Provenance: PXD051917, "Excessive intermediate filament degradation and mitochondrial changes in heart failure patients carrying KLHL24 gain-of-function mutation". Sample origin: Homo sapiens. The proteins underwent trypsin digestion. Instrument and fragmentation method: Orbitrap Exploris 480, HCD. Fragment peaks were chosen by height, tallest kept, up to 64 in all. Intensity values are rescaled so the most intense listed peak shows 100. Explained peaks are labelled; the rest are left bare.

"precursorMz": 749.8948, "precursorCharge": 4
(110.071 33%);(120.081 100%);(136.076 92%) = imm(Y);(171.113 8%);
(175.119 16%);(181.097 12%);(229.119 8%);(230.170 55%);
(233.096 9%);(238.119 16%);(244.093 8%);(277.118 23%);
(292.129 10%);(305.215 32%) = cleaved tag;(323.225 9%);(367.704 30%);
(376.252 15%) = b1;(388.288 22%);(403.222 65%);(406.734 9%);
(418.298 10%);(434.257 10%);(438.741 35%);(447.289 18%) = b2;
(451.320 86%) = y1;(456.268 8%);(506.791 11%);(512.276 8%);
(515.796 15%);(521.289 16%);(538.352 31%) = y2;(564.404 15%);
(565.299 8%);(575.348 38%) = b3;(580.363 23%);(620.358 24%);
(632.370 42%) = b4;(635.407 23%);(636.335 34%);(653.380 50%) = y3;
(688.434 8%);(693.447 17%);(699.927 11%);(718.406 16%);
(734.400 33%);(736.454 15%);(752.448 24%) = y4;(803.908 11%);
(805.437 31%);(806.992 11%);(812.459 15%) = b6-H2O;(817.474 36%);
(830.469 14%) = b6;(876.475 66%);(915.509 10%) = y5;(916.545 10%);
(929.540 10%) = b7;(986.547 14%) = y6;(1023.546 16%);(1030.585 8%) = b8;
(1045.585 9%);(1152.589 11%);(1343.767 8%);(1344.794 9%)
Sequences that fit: {"(+304.21)-AAQGPTVTMTTNELYQAYVDSK(+304.21)": 0.99}
Mods: a TMTpro tag on the N-terminus and a TMTpro tag on K22
Error: +1.4 ppm
Bonds covered: 13 of 21
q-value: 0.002
Peptide ends: one end was not made by the enzyme
Residues the ladder does not order: P5-T6, M9-Q16